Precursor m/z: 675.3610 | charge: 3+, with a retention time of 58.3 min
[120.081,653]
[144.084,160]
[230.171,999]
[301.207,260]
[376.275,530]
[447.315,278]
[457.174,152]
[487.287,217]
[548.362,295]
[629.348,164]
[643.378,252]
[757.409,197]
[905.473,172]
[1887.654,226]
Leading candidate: (+229.16)-AWVGFDNQESITAK(+229.16) - 0.99
Monoisotopic mass: 2023.0780 Da
Share of listed intensity explained: 80%
Bonds covered: 7 of 13
Source protein: chitinase (chia.1, Q7ZVF1)
Location: 331-344
Species: Danio rerio
Measured neutral mass: 2023.061 Da
Stretches of unproven order: V3-G4, F5-D6, N7-I11
Annotated peaks: 120.081 [Imm-F] | 230.171 [tag ion] | 301.207 [b1] | 376.275 [y1] | 447.315 [y2] | 487.287 [b2] | 548.362 [y3] | 643.378 [b4] | 905.473 [b6]

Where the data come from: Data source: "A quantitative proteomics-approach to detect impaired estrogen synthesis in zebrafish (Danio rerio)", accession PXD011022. The biological source of the sample is Danio rerio. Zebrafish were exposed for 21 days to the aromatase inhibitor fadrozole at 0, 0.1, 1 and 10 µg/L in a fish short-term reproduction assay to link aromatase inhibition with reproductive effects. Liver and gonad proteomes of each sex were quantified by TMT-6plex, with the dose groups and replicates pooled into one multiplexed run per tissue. Recorded for this sample: material: liver; time: 21 days exposure. Protease used: trypsin. Tandem mass spectra were obtained on Q Exactive.